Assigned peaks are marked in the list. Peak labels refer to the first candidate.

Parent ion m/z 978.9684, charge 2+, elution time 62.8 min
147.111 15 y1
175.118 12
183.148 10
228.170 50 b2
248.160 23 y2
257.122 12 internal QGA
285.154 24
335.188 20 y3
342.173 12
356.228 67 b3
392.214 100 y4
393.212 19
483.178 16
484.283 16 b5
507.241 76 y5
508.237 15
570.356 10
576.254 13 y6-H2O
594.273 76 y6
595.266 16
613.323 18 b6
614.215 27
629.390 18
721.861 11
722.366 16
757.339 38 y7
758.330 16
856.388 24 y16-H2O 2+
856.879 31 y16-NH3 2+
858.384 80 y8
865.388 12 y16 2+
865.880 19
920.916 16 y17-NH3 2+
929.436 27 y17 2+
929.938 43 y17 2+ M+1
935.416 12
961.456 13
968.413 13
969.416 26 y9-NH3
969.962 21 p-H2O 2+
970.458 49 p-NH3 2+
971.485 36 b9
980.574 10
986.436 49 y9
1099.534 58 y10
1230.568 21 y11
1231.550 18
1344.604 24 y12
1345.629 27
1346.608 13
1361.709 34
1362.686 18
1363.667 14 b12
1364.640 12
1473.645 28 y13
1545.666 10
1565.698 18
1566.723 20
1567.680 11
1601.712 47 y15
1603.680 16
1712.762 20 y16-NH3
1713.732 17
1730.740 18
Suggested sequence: VKQGAENMIQTYSN(deam)GSTK, probability 0.99
Precursor mass error: -1.8 ppm
Backbone bonds with an ion: 16 of 17
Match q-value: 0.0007
Protein match: Serine/threonine-protein kinase N1 (PKN1, Q16512)
Location: 141-158
Species: Homo sapiens
Neutral mass: 1955.922 Da

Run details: Species in the dataset: Homo sapiens and Mus musculus. enzyme=trypsin. Acquired on Q Exactive.